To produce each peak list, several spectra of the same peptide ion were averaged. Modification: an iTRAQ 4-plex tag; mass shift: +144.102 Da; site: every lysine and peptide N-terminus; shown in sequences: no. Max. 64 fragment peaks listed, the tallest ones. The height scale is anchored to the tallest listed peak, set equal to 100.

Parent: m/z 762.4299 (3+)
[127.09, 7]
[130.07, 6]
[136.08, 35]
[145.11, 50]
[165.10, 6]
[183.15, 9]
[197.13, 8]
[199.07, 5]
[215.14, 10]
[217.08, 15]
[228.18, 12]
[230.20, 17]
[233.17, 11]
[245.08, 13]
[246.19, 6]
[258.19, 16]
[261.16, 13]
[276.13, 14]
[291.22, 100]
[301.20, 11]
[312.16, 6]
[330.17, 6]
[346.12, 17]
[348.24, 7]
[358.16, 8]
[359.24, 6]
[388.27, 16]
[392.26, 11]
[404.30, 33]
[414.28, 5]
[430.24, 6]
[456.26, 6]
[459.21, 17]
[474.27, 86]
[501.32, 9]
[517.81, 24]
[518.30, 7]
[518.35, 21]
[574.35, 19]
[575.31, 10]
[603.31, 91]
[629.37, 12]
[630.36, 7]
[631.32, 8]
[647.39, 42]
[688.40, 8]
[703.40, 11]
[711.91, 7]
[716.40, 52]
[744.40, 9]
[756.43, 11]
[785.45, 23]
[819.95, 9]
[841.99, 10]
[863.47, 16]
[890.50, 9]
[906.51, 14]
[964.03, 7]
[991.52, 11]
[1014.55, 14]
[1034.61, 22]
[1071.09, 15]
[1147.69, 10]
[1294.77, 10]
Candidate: LTDEIFQFIKDENLK
Confidence: secure
Chemical formula: C97[13C]9H169N22[15N]3O30
Calculated monoisotopic mass: 2284.2680 Da
Matched intensity: 83%
Bonds covered: 13 of 14
Peaks accounted for: y1 291.22, y2 404.30, y3 518.35, y4 647.39, y6 1034.61, y6 2+ 517.81, y7 1147.69, y7 2+ 574.35, y8 1294.77, y9 2+ 711.91, y10 2+ 785.45, y11 2+ 841.99, y12 2+ 906.51, y13 2+ 964.03, y14 2+ 1014.55, b1 258.19, b2 359.24, b3 474.27, b4 603.31, b5 716.40, b6 863.47, b7 991.52, b11 2+ 819.95, y3-NH3 501.32, y4-H2O 629.37, y4-NH3 630.36, y5-H2O 744.40, y9-NH3 2+ 703.40, b3-H2O 456.26, a1 230.20, a4 575.31, a5 688.40, parent-H2O 3+ 756.43, int TD-H2O 199.07, int TD 217.08, int IF-CO 233.17, int DE 245.08, int IF 261.16, int FQ 276.13, int TDE 346.12, int DEI 358.16, int TDEI 459.21, int KDEN 631.32, cleaved tag 145.11, y6 2+ 13C 518.30

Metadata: This one is from Plasmodium falciparum. How were the ions fragmented? By HCD.